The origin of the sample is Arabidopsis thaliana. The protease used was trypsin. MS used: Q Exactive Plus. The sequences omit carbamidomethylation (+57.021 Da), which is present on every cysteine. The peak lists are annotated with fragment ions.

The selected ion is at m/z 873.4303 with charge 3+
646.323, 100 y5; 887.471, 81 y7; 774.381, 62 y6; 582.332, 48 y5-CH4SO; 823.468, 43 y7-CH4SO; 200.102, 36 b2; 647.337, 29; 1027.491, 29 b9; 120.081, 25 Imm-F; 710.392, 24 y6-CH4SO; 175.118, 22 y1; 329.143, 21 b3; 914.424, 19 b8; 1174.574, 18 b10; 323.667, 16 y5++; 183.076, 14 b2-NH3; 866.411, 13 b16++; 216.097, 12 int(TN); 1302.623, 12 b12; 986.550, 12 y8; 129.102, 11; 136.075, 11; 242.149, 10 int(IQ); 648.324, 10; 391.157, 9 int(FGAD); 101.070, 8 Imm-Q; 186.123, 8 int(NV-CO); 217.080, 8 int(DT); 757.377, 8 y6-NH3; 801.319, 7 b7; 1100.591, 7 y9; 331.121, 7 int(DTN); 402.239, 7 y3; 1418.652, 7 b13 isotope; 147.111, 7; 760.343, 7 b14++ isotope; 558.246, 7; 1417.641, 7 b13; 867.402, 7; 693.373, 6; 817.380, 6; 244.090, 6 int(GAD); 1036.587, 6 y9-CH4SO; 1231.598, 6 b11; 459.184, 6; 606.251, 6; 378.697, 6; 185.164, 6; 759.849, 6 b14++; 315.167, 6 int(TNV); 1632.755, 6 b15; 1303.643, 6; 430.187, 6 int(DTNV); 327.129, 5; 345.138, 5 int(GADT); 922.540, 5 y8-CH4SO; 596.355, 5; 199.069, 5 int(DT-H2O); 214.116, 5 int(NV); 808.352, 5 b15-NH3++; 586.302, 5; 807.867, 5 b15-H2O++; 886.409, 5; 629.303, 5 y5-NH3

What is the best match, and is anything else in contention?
{"AQEMFGHLLFGADTNVIQPM[Oxidation]NIR": 0.99}